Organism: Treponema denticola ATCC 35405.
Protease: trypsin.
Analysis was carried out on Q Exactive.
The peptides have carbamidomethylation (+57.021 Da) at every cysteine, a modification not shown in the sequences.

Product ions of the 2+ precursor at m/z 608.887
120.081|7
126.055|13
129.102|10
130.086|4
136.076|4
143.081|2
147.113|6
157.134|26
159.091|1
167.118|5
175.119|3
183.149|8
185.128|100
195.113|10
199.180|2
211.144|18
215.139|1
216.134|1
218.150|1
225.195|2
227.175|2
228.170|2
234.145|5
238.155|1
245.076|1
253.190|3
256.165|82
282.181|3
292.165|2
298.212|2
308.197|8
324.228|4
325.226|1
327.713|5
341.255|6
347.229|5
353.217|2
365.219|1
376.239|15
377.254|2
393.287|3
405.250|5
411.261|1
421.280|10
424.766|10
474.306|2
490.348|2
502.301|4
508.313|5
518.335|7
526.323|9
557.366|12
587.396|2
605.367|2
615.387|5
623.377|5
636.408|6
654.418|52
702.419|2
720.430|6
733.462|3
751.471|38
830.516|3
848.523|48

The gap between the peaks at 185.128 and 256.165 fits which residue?
Subtraction gives 71.037, which matches the residue mass of alanine (A) (71.037).

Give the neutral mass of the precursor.
Using (m/z − 1.00728) × 2, the mass is 1215.759 Da.

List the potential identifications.
IAALPPPPILSK
Confidence: confident, 99%

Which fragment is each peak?
147.113 → y1
234.145 → y2
347.229 → y3
557.366 → y5
654.418 → y6
327.713 → y6^2
751.471 → y7
376.239 → y7^2
848.523 → y8
424.766 → y8^2
185.128 → b2
256.165 → b3
129.102 → y1-H2O
130.086 → y1-NH3
216.134 → y2-H2O
636.408 → y6-H2O
733.462 → y7-H2O
830.516 → y8-H2O
508.313 → y10-NH3^2
167.118 → b2-H2O
238.155 → b3-H2O
157.134 → a2
228.170 → a3
143.081 → internal AA
183.149 → internal LP-CO
195.113 → internal PP
199.180 → internal IL-CO
211.144 → internal LP
227.175 → internal IL
282.181 → internal ALP
292.165 → internal PPP
308.197 → internal LPP
324.228 → internal PIL
353.217 → internal AALP
405.250 → internal LPPP
411.261 → internal PILS
421.280 → internal PPIL
502.301 → internal PPPPI
518.335 → internal PPPIL
605.367 → internal PPPILS
615.387 → internal PPPPIL

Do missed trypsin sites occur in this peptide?
Count: 0.

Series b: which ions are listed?
b2 and b3.

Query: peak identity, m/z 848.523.
The ion observed at m/z 848.523 is y8. It represents the last 8 residues (PPPPILSK), charge 1+.

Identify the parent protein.
SsuA/THI5-like domain-containing protein (TDE_0212, Q73R79), residues 266 to 277.